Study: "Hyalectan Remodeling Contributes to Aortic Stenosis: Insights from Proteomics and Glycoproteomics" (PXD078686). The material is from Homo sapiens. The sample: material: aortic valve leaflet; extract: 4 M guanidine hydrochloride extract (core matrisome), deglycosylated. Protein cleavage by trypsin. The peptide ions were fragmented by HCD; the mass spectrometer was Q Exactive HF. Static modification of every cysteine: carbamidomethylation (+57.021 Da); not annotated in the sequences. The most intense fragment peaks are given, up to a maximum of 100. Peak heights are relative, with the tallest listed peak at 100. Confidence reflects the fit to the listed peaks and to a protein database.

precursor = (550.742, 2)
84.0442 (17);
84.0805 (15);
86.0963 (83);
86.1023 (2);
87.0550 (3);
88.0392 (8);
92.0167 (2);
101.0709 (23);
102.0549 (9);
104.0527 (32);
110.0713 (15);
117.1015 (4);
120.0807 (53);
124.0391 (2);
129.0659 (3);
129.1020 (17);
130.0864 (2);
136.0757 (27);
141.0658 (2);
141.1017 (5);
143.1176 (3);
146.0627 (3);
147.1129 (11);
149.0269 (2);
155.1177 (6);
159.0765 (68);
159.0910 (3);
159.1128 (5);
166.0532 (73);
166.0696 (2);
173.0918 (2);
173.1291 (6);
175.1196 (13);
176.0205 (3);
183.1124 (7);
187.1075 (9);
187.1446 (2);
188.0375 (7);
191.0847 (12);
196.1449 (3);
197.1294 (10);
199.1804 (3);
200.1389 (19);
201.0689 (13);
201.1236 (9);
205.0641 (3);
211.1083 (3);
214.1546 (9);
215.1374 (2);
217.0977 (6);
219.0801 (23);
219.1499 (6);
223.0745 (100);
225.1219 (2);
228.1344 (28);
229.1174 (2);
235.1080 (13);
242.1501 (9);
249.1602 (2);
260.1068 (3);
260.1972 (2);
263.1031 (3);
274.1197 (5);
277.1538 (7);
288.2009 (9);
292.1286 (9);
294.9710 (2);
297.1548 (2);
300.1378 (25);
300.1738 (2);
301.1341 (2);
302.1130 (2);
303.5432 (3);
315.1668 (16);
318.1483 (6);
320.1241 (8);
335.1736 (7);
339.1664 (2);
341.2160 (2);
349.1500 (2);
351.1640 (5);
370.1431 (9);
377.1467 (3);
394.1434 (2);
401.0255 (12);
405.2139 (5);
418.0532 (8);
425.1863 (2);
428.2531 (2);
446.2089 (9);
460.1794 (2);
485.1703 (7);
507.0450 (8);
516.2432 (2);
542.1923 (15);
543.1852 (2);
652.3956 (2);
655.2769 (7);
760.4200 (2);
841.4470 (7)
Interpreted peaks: 166.0532 [y1] | 223.0745 [y2] | 370.1431 [y3] | 485.1703 [y4] | 542.1923 [y5] | 655.2769 [y6] | 219.0801 [b2] | 318.1483 [b3] | 446.2089 [b4] | 102.0549 [y1-CH4SO] | 159.0765 [y2-CH4SO] | 205.0641 [y2-H2O] | 201.0689 [b2-H2O] | 300.1378 [b3-H2O] | 191.0847 [a2] | 159.1128 [int SV-CO] | 187.1075 [int SV] | 200.1389 [int VQ-CO] | 214.1546 [int QL-CO] | 228.1344 [int VQ] | 235.1080 [int N[Deamidated]F-CO] | 242.1501 [int QL] | 263.1031 [int N[Deamidated]F] | 297.1548 [int SVQ-H2O] | 315.1668 [int SVQ] | 320.1241 [int GN[Deamidated]F] | 341.2160 [int VQL] | 377.1467 [int GN[Deamidated]FG] | 428.2531 [int SVQL] | 84.0442 [Q-NH3 immonium] | 86.0963 [L/I immonium] | 101.0709 [Q immonium] | 104.0527 [M immonium] | 120.0807 [F immonium]
Likeliest peptide: MSVQLGN[Deamidated]FGM[Oxidation] (0.99)
PTMs: deamidation on N7 and oxidation on M10
Calculated mass: 1099.4678 Da
Bond coverage: 8 of 9
Protein: Asporin (ASPN, Q9BXN1)
Residues: 371-380
Organism: Homo sapiens
Measured neutral mass: 1099.469 Da
Stretches of unproven order: M1-S2